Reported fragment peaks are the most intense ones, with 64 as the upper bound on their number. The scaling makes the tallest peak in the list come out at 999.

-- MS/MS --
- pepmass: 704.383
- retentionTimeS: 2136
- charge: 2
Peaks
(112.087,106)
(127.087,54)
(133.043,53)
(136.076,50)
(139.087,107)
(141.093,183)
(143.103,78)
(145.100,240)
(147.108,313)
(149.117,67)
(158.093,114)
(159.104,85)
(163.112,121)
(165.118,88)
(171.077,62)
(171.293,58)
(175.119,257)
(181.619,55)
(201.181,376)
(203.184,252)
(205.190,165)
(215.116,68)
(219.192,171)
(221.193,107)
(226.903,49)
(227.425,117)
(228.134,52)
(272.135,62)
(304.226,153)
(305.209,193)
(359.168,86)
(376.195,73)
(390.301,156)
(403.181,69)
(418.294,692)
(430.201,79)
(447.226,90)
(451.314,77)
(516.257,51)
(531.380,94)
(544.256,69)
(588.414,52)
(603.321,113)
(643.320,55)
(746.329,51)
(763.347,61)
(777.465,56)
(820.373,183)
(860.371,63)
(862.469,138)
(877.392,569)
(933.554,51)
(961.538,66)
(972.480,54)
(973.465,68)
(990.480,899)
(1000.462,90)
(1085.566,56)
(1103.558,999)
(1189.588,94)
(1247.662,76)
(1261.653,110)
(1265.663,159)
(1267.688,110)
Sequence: [iTRAQ8plex]-LLGGC[Carbamidomethyl]GVASGGR
Match confidence: 0.99
PTMs: an iTRAQ 8-plex tag on the N-terminus and carbamidomethylation on C5 | Formula: C51[13C]7H102N19[15N]O18S | Intensity explained: 47% | Backbone bonds with an ion: 9 of 11 | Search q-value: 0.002 | Organism: Capra hircus
Peak annotations:
112.087	imm(R-17)
133.043	imm(C(cam))
158.093	y1-17
175.119	y1
215.116	y2-17
228.134	internal-LGG
272.135	y3-17
305.209	cleaved tag
359.168	y4-17
376.195	y4
390.301	a1
418.294	b1
430.201	y5-17
447.226	y5
531.380	b2
588.414	b3
603.321	y7
746.329	y8-17
763.347	y8
820.373	y9
860.371	y10-17
862.469	b6
877.392	y10
933.554	a7
961.538	b7
972.480	y11-18
973.465	y11-17
990.480	y11

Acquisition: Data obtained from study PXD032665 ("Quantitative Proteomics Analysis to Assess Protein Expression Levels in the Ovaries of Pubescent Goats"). Sample source (organism): Capra hircus. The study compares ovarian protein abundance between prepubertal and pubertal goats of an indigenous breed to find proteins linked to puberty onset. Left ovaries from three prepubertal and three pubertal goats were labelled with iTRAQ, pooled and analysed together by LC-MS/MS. Experimental condition: strain: Anhui white goat; material: ovary; itraq mix: prepubertal and pubertal ovaries. Proteins were cut into peptides with trypsin. These spectra were measured on Q Exactive HF.